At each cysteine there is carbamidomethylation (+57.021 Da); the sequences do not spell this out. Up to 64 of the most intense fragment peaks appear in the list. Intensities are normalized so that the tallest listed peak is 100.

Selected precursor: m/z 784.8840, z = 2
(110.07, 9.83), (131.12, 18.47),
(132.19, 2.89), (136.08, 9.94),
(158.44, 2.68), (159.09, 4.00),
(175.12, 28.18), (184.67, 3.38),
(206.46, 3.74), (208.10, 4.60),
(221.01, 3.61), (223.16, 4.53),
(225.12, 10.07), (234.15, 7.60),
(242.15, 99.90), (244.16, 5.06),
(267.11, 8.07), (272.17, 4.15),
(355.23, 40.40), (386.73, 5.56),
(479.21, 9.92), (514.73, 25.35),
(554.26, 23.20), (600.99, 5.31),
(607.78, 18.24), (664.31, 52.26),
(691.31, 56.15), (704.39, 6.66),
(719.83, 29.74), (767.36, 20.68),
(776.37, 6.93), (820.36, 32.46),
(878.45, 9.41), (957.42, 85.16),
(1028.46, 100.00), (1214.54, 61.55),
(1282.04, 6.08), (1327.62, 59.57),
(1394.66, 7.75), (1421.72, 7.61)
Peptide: LQLWAHEHSYER (prob. 0.99)
Mods: none | Share of listed intensity explained: 87% | Backbone bonds with an ion: 8 of 11 | Taxon: Homo sapiens
Fragment ions:
- y8, 1028.46
- b2, 242.15
- y7, 957.42
- y9, 1214.54
- y10, 1327.62
- y5, 691.31
- y10++, 664.31
- b3, 355.23
- y6, 820.36
- y11-NH3++, 719.83
- y1, 175.12
- y8++, 514.73
- y4, 554.26
- y9++, 607.78
- b2-NH3, 225.12
- immonium Y, 136.08
- y7++, 479.21
- immonium H, 110.07
- b7, 878.45
- internal-HE, 267.11
- b11, 1394.66
- parent-NH3++, 776.37
- immonium W, 159.09

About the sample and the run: Species: Homo sapiens. The experiment used HCD for fragmentation.